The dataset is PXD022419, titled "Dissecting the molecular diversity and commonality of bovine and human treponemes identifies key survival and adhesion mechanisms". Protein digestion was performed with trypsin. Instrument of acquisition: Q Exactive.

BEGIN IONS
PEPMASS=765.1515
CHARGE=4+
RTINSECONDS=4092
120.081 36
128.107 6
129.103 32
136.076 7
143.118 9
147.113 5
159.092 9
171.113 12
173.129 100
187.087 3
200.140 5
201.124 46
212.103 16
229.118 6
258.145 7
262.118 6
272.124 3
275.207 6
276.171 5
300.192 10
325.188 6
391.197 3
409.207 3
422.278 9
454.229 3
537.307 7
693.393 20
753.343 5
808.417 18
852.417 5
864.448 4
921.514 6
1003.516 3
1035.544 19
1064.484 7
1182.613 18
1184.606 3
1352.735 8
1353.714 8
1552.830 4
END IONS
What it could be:
1) SIVASDKYSTPNLESLGLFNIDGVDFKK (0.99)
Modified residues: none
Calculated mass: 3056.5706 Da
Explained intensity: 88%
Bond coverage: 14 of 27
Protein: Phosphopentomutase (deoB, A0AAE6M909)
Precursor neutral mass: 3056.577 Da
Annotation: a2 = 173.129, b2 = 201.124, imm F = 120.081, y1-H2O = 129.103, y6 = 693.393, y9 = 1035.544, y7 = 808.417, y10 = 1182.613, PN internal = 212.103, VA internal = 171.113, b3 = 300.192, y3 = 422.278, VA-CO internal = 143.118, y12 = 1352.735, y4 = 537.307, VAS internal = 258.145, imm Y = 136.076, FN internal = 262.118, y8 = 921.514, ID internal = 229.118, PNL internal = 325.188, y2 = 275.207, y1 = 147.113, FK internal = 276.171, b8 = 864.448, y14 = 1552.830, PNLE internal = 454.229, DGV internal = 272.124, DFK internal = 391.197